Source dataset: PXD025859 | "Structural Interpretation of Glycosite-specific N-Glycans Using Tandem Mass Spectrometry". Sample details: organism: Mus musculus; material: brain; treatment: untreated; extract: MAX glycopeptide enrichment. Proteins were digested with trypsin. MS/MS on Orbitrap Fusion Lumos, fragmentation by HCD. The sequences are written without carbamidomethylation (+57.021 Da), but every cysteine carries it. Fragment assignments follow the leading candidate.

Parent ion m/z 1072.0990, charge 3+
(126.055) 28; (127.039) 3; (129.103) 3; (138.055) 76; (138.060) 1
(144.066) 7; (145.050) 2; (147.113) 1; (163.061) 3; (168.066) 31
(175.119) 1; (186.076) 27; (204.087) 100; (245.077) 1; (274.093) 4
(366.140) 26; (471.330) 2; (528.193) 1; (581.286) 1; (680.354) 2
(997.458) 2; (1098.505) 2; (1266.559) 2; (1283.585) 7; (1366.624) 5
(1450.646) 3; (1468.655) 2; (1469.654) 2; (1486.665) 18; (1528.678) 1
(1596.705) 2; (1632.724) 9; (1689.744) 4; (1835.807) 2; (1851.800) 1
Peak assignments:
175.119 → y1 +R
581.286 → y4 +GWY
680.354 → y5 +V
997.458 → y8 +GME
1098.505 → y9 +T
138.055 → oxonium HexNAc fragment
144.066 → oxonium HexNAc fragment
168.066 → oxonium HexNAc-2H2O
186.076 → oxonium HexNAc-H2O
204.087 → oxonium HexNAc
366.140 → oxonium HexHexNAc
528.193 → oxonium Hex2HexNAc
1283.585 → Y0
1486.665 → Y1
1632.724 → Y1+Fuc
1689.744 → Y2
1835.807 → Y2+Fuc
1851.800 → Y3
Candidate: N[Glycan:HexNAc4Hex6Fuc1]ATGMEVGWYR
Confidence: probable
Precursor error: +2.0 ppm; Intensity explained: 83%; Backbone bonds with an ion: 5 of 10; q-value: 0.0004; Neutral mass: 3213.275 Da; Residues whose order the peaks leave open: N1-A2, G4-E6, G8-Y10